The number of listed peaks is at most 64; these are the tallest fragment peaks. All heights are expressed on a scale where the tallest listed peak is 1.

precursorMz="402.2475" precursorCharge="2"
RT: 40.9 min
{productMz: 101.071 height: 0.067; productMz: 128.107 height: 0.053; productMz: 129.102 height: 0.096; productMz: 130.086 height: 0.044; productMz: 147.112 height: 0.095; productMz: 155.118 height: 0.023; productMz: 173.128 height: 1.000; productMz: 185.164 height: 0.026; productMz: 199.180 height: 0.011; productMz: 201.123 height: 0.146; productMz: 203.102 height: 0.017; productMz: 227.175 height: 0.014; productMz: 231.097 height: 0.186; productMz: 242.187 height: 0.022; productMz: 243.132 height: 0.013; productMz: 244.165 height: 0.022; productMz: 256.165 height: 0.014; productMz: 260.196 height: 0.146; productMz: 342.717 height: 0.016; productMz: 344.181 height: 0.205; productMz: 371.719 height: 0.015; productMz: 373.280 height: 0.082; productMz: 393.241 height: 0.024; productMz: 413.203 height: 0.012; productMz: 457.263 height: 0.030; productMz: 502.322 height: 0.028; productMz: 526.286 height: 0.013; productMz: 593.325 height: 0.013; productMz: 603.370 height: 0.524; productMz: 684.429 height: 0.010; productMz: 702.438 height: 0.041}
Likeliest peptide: TIEISLK
Assignment confidence: 0.55
Runners-up: TITDLLK (0.35); TEIISLK (0.05)
Neutral mass: 802.480 Da
Annotated peaks (best match):
129.10  y1-H2O
130.09  y1-NH3
147.11  y1
242.19  y2-H2O
260.20  y2
342.72  y6-H2O++
344.18  b3
393.24  prec-H2O++
457.26  b4
526.29  b5-H2O
684.43  y6-H2O
702.44  y6

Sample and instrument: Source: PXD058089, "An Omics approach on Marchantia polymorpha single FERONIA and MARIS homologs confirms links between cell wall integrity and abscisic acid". organism=Marchantia polymorpha. Conditions of this sample: run type: fraction series; material: thallus with rhizoids; pooled conditions: Tak-1, Tak-2, Mpfer-1, Mpmri-1; extract: strong cation exchange fractionation; fraction: SCX fraction 5. The digest was prepared with trypsin. The instrument in this experiment was Q Exactive Plus; ions were fragmented by HCD.